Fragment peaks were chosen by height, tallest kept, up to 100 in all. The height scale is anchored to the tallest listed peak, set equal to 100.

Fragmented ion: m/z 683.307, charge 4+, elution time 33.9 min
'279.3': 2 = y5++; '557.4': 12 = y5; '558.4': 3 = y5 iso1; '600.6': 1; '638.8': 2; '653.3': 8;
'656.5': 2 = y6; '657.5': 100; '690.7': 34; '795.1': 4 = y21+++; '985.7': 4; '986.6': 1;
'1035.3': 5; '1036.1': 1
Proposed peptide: [Carbamidomethyl]-YKDSAQKDDMIFEDC[Carbamidomethyl]GNVPSEPK 0.20 / YKDSAQKDDM[Carbamidomethyl]IFEDC[Carbamidomethyl]GNVPSEPK 0.05 / anything else 0.75
The site of the modification is ambiguous.
Precursor neutral mass: 2729.199 Da

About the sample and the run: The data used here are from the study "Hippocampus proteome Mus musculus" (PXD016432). organism=Mus musculus. Cleavage enzyme: trypsin. Instrument used: Orbitrap Fusion ETD. Fragmentation used: CID. Low-resolution MS/MS; allow 0.5 m/z on fragment masses.